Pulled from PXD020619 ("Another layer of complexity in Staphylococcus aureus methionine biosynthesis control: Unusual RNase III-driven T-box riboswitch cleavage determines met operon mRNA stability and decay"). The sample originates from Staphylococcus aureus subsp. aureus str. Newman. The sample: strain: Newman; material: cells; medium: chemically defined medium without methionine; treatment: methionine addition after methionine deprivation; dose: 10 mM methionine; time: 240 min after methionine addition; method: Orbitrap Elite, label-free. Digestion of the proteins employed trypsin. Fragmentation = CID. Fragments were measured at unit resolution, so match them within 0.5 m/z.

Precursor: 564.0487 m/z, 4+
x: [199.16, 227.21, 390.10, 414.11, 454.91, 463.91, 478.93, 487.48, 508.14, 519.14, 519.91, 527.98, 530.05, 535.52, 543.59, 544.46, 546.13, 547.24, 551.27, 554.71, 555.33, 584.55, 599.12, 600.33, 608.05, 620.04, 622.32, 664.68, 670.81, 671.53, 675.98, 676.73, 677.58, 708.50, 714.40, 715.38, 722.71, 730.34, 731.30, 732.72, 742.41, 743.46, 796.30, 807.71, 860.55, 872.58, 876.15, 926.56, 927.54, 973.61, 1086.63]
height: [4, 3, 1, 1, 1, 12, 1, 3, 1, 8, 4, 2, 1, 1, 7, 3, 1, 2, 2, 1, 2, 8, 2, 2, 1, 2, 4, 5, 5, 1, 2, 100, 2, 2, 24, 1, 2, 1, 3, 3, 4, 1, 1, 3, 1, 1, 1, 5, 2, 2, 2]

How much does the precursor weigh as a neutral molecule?
2252.166 Da, i.e. (m/z − 1.00728) × 4.

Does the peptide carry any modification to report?
The answer is no.

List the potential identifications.
ILYIHGGFNALQPSPFHWR [99%]

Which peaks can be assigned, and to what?
199.16 is a2, 227.21 is b2, 463.91 is y7(2+), 527.98 is y8(2+), 620.04 is y10(2+), 664.68 is b12(2+), 676.73 is y11(2+) or y17(3+), 714.40 is y18(3+), 742.41 is y5, 743.46 is y5 13C, 807.71 is y14(2+), 926.56 is y7, 927.54 is y7 13C

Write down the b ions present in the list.
b2 and b12.

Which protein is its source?
Esterase-like protein (NWMN_2251, A0A0H3KA53), residues 79 to 97.